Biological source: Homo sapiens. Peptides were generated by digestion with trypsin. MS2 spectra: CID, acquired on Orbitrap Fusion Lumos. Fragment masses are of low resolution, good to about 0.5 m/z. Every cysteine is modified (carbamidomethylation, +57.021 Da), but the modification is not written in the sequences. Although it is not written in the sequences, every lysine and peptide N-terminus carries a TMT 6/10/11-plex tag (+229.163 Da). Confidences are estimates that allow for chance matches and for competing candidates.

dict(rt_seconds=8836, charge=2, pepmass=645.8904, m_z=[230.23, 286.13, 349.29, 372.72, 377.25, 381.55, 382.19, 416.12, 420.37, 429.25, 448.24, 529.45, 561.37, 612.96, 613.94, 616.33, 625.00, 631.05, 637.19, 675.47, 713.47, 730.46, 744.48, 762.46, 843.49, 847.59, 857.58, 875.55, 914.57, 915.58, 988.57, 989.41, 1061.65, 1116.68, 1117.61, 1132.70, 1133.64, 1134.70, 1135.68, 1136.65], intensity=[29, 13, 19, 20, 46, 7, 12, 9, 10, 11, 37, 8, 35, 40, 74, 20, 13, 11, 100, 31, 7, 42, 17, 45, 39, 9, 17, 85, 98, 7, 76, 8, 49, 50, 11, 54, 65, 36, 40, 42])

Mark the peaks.
416.12 = y3 | 529.45 = y4 | 616.33 = y5 | 730.46 = y6 | 843.49 = y7 | 914.57 = y8 | 377.25 = b1 | 448.24 = b2 | 561.37 = b3 | 675.47 = b4 | 762.46 = b5 | 875.55 = b6 | 988.57 = b7 | 1116.68 = b8 | 286.13 = y2-NH3 | 713.47 = y6-NH3 | 744.48 = b5-H2O | 857.58 = b6-H2O | 349.29 = a1 | 420.37 = a2 | 847.59 = a6 | 637.19 = p-H2O^2+ | 915.58 = y8 13C | 989.41 = b7 13C | 1117.61 = b8 13C

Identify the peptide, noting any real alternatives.
1) FALNSLLQR [99%]

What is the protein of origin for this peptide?
Homeobox protein cut-like 1 (CUX1, P39880), residues 478 to 486.

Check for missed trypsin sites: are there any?
It has none.